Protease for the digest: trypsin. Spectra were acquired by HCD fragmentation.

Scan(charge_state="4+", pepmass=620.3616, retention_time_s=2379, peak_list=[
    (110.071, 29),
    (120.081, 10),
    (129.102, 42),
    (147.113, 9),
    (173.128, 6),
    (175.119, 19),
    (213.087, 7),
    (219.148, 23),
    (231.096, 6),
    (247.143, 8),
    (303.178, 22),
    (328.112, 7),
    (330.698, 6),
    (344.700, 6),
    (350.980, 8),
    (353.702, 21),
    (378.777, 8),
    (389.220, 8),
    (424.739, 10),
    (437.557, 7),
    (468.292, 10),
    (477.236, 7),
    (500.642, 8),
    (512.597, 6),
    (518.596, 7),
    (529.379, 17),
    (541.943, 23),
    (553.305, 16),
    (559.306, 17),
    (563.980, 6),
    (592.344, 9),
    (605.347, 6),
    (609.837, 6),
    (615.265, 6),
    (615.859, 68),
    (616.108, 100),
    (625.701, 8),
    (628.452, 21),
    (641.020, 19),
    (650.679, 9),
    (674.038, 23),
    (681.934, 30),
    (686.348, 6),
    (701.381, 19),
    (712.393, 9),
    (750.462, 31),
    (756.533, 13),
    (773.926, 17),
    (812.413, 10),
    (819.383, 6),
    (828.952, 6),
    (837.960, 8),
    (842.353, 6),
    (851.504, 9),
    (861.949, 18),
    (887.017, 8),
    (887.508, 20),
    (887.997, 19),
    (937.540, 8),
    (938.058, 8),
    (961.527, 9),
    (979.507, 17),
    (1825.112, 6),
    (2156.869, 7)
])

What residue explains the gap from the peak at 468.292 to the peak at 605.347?
The observed gap, 137.055, agrees with the residue mass of histidine (H), 137.059.

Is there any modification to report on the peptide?
No, there is none to report.

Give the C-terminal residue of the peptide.
Arginine, symbol R.

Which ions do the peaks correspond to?
175.119 (y1 +R) | 529.379 (y4 +LLK) | 628.452 (y5 +V) | 756.533 (y6 +K) | 378.777 (y6++) | 681.934 (y12++) | 750.462 (y13++ +H) | 500.642 (y13+++) | 851.504 (y15++ +AM) | 887.017 (y16++ +A) | 937.540 (y17++ +T) | 468.292 (b4) | 605.347 (b5 +H) | 303.178 (b5++) | 353.702 (b6++ +T) | 389.220 (b7++ +A) | 424.739 (b8++ +A) | 979.507 (b9 +M) | 437.557 (b12+++ +HGH) | 812.413 (b15++ +LEA) | 541.943 (b15+++) | 861.949 (b16++ +V) | 650.679 (b18+++ +KV) | 344.700 (b6-H2O++) | 615.859 (parent-H2O++++) | 616.108 (parent-NH3++++) | 110.071 (immonium H)

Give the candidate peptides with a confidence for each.
RTPLHTAAMHGHLEAVKVLLKR
Reliability: 0.99
Runners-up: nothing close

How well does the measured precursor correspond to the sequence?
The error is +0.3 ppm, given a calculated m/z of 620.3614.

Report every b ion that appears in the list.
b4, b5, b6, b7, b8, b9, b12, b15, b16 and b18.

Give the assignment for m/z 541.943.
m/z 541.943 is b15+++: the first 15 residues (RTPLHTAAMHGHLEA), charge 3+.